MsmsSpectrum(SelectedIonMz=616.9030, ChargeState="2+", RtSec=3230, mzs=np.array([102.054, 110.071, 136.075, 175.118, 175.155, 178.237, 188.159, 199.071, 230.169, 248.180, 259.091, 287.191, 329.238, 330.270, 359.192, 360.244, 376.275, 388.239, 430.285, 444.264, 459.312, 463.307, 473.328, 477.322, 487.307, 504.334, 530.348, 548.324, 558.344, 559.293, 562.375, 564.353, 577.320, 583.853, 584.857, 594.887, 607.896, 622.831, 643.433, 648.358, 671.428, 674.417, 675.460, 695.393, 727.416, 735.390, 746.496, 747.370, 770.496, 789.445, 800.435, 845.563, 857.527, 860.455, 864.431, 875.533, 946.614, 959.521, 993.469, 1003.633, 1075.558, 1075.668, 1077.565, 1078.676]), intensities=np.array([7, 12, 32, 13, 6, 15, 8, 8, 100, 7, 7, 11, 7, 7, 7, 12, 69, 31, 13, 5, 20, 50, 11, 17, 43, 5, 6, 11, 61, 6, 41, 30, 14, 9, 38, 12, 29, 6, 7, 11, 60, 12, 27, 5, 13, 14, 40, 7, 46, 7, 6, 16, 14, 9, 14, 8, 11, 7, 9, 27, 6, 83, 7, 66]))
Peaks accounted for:
ion	m/z
y1	376.28
y2	463.31
y3	562.38
y4	675.46
y5	746.50
y6	845.56
y7	946.61
b1	287.19
b2	388.24
b3	487.31
b4	558.34
b5	671.43
b6	770.50
b7	857.53
a2	360.24
a3	459.31
a4	530.35
a5	643.43
parent-H2O++	607.90
intact tag	230.17
Sequence: [TMT6plex]-GTVALVSK[TMT6plex], probability 99%
Calculated mass: 1231.7906 Da
Bond coverage: 7 of 7
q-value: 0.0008
Source protein: GrpE protein homolog (GRPEL1, A0ABI7ZW97)
Residues: 189-196
Organism: Felis catus
Neutral mass: 1231.791 Da
Residues the ladder does not order: none

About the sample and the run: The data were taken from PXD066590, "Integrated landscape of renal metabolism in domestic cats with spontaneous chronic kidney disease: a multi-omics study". Source species: Felis catus. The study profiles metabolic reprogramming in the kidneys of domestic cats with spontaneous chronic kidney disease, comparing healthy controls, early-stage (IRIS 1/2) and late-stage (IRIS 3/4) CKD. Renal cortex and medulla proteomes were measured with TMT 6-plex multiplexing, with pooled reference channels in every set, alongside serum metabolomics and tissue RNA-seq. Experimental condition: material: kidney cortex. Protease: trypsin. Note that the instrument was Orbitrap Fusion Lumos.